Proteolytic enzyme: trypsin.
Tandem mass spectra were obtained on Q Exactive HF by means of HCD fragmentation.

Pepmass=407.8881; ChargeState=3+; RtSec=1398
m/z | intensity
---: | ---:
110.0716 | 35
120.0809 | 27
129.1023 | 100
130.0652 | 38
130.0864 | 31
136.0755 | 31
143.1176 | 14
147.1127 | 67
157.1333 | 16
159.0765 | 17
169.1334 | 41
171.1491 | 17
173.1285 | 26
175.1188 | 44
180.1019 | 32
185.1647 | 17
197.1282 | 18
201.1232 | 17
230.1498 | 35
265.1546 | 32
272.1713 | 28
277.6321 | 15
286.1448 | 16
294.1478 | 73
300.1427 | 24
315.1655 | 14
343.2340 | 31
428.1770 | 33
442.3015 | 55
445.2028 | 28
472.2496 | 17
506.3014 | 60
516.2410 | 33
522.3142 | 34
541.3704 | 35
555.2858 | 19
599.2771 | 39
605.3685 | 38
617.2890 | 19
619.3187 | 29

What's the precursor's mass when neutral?
Taking the proton mass 1.00728 off the m/z and then multiplying by 3 gives 1220.642 Da.

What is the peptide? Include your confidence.
* KDSNATVVLM[Oxidation]K, very high, 99%

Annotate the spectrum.
  129.1023 y1-H2O
  130.0864 y1-NH3
  147.1127 y1
  230.1498 y2-CH4SO
  294.1478 y2
  300.1427 b6-H2O 2+
  343.2340 y3-CH4SO
  428.1770 b4-NH3
  442.3015 y4-CH4SO
  445.2028 b4
  506.3014 y4
  516.2410 b5
  541.3704 y5-CH4SO
  599.2771 b6-H2O
  605.3685 y5
  617.2890 b6

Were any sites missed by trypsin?
Cleavage did not occur after K1; the total is 1.

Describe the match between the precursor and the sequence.
Taking 407.8884 as the calculated m/z, the error equals -0.8 ppm.

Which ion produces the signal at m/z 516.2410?
That peak, m/z 516.2410, is b5: the first 5 residues (KDSNA), charge 1+.